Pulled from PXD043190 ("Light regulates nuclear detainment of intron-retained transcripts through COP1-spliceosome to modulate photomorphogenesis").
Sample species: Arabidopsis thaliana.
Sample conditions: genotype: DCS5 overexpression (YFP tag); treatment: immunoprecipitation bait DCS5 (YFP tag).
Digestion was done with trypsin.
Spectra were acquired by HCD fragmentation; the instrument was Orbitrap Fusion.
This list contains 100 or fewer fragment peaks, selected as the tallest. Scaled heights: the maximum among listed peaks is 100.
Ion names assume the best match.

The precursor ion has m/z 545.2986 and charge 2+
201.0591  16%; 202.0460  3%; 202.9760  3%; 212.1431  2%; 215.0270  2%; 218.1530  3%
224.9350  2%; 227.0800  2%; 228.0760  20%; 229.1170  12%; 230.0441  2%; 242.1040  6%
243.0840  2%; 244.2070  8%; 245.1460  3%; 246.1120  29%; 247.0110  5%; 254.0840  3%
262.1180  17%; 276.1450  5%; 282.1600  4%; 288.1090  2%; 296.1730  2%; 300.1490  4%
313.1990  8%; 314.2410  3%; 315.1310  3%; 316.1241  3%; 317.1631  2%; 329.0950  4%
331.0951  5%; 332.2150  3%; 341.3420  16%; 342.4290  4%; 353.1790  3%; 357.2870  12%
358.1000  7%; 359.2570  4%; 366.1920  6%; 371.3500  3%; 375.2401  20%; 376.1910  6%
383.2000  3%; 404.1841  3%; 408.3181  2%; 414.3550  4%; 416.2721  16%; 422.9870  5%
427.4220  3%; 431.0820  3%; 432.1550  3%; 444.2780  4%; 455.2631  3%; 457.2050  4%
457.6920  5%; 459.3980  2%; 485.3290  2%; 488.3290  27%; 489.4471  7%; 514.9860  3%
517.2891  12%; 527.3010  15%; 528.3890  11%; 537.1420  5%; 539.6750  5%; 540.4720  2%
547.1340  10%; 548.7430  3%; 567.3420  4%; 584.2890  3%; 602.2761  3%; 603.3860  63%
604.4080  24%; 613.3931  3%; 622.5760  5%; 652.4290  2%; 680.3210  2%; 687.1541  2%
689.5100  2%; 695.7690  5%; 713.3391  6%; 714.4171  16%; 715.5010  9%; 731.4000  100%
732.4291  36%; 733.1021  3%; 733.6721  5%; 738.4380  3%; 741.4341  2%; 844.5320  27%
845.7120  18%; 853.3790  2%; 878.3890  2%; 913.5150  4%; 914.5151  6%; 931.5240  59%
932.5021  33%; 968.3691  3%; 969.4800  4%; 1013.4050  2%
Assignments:
375.24  y3 +ISR
488.33  y4 +I
731.40  y6 +QD
366.19  y6^2
931.52  y8 +SL
246.11  b3 +SAS
602.28  b6 +LQD
913.52  y8-18
914.52  y8-17
584.29  b6-18
Possible sequences:
1. SASLQDIISR [0.95]
Modified residues: none
Elemental formula: C45H80N14O17
Error: +0.1 ppm
Bond coverage: 5 of 9
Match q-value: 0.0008
Precursor neutral mass: 1088.583 Da
Peptide ends: one end was not made by the enzyme